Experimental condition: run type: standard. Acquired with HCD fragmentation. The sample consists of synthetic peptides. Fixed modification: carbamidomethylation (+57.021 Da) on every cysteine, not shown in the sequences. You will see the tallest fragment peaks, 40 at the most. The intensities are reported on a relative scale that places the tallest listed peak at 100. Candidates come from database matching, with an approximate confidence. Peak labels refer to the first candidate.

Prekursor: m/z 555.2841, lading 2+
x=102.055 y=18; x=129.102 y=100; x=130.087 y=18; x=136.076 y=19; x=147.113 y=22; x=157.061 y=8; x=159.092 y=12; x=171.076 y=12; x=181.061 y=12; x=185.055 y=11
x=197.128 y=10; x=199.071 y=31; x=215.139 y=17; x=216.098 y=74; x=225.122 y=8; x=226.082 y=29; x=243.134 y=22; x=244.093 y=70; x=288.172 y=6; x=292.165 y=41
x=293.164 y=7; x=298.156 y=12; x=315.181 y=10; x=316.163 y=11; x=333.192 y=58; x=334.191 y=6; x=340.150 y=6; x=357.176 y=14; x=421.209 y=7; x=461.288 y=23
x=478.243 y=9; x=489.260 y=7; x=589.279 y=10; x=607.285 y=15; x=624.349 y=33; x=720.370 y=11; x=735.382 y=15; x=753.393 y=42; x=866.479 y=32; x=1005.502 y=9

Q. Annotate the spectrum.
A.
| m/z | ion |
|---|---|
| 147.113 | y1 |
| 333.192 | y2 |
| 461.288 | y3 |
| 624.349 | y4 |
| 753.393 | y5 |
| 866.479 | y6 |
| 244.093 | b2 |
| 357.176 | b3 |
| 129.102 | y1-H2O |
| 130.087 | y1-NH3 |
| 315.181 | y2-H2O |
| 316.163 | y2-NH3 |
| 735.382 | y5-H2O |
| 489.260 | y7-H2O^2+ |
| 226.082 | b2-H2O |
| 340.150 | b3-NH3 |
| 216.098 | a2 |
| 215.139 | EI-CO internal |
| 225.122 | EI-H2O internal |
| 243.134 | EI internal |
| 292.165 | YK internal |
| 421.209 | EYK internal |
| 478.243 | YKW internal |
| 607.285 | EYKW internal |
| 102.055 | imm. E |
| 136.076 | imm. Y |
| 159.092 | imm. W |

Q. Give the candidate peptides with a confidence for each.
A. NEIEYKWK, probability 99%

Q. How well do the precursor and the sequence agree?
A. The calculated value is m/z 555.2849, and the resulting error is -1.5 ppm.

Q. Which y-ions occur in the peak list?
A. y1, y2, y3, y4, y5 and y6.

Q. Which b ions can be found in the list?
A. b2 and b3.

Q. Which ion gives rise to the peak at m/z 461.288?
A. The ion at m/z 461.288 is y3, corresponding to the last 3 residues (KWK), charge 1+.